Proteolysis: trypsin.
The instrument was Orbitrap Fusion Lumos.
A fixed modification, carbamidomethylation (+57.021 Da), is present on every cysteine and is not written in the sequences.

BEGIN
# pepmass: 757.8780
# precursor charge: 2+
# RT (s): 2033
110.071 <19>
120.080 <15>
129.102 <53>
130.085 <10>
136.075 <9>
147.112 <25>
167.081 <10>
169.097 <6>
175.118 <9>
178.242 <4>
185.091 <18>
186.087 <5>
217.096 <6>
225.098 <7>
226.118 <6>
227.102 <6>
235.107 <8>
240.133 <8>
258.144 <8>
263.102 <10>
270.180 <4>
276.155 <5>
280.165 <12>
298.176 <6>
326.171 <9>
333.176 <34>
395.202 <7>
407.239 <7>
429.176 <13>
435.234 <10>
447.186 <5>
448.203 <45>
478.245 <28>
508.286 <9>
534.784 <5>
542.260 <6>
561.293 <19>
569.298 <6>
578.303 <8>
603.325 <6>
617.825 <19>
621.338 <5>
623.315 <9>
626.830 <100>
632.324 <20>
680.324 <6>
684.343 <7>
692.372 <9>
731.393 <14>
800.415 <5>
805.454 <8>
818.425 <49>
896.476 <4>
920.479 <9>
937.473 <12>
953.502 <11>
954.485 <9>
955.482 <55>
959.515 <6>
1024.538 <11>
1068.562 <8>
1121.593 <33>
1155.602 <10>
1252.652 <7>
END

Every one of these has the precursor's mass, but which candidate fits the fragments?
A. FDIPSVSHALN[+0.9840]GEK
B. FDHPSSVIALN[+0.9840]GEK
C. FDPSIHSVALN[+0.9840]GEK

FDPSIHSVALN[+0.9840]GEK, option C.

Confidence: 0.99
Peak annotations:
110.071  imm. H
120.080  imm. F
129.102  y1-H2O
130.085  y1-NH3
147.112  y1
167.081  internal-PS-H2O
185.091  internal-PS
225.098  internal-HS
235.107  a2
258.144  y2-H2O
263.102  b2
276.155  y2
280.165  internal-PSI-H2O
298.176  internal-PSI
333.176  y3
395.202  internal-HSVA
429.176  b4-H2O
435.234  internal-PSIH
447.186  b4
448.203  y4
478.245  y9(2+)
534.784  y10(2+)
542.260  b5-H2O
569.298  y11-H2O(2+)
578.303  y11(2+)
617.825  y12-H2O(2+)
621.338  internal-PSIHSV
626.830  y12(2+)
632.324  y6
684.343  y13(2+)
731.393  y7
800.415  y8-H2O
818.425  y8
937.473  y9-H2O
955.482  y9
1068.562  y10
1155.602  y11
1252.652  y12